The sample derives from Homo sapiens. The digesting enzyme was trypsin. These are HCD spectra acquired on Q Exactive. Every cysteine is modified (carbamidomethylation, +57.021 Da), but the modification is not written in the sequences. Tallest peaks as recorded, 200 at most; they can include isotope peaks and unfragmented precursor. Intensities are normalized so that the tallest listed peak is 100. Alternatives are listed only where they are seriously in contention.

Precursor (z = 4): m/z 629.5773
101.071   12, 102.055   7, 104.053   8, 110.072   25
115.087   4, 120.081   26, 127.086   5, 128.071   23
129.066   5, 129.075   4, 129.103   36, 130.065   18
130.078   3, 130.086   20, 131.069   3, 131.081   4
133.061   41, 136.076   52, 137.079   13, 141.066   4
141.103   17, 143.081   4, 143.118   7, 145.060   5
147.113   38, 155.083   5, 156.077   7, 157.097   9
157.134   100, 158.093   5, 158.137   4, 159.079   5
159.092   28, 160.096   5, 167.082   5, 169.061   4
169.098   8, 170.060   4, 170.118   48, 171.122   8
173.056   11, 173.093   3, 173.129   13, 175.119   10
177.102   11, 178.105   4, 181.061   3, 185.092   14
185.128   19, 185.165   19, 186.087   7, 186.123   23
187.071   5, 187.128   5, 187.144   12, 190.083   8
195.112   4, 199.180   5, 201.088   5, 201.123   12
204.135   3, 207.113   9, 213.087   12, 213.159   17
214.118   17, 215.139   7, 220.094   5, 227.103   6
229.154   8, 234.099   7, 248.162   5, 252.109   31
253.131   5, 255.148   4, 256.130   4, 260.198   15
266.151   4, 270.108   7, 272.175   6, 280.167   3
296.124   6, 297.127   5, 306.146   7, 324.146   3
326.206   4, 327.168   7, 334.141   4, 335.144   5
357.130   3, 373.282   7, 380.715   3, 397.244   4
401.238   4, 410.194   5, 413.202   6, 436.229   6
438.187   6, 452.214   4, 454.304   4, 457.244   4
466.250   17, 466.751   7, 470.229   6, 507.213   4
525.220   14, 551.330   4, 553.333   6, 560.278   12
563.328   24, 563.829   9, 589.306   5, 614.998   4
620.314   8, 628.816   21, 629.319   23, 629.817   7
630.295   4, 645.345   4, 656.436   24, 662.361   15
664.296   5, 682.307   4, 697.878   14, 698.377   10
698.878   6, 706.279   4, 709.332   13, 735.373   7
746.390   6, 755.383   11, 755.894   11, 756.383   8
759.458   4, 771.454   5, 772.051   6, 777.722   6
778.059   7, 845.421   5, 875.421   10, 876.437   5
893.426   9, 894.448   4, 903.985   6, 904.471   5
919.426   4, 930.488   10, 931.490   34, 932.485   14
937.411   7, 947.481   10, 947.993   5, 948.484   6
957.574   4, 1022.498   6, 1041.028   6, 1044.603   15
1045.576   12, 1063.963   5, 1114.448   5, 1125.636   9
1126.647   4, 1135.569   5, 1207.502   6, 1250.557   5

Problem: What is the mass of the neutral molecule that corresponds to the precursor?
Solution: 2514.280 Da, calculated as (m/z − 1.00728) × 4.

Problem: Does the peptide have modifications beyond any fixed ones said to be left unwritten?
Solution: None.

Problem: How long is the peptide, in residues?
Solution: The peptide is 24 residues long.

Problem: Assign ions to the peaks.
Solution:
147.113: y1+
260.198: y2+
373.282: y3+
187.144: y3++
656.436: y6+
771.454: y7+
1125.636: y10+
563.328: y10++
697.878: y13++
755.383: y14++
903.985: y17++
947.481: y18++
777.722: y22+++
185.128: b2+
436.229: b5+
709.332: b7+
893.426: b9+
129.103: y1-H2O+
130.086: y1-NH3+
746.390: y14-H2O++
875.421: b9-H2O+
157.134: a2+
252.109: internal GGH
270.108: internal DGP
397.244: internal PSVL
413.202: internal PSLD
438.187: internal GGHW
682.307: internal PDPEKD
102.055: E immonium
110.072: H immonium
159.092: W immonium
158.137: a2+ M+1
160.096: W immonium M+1
563.829: y10++ M+1
698.377: y13++ M+1
698.878: y13++ M+2
778.059: y22+++ M+1
1126.647: y10+ M+1

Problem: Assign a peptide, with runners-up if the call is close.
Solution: AIGGHWSPSLDGPDPEKDPSVLIK
Estimated confidence: firm, 99%

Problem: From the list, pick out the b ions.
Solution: b2, b5, b7 and b9.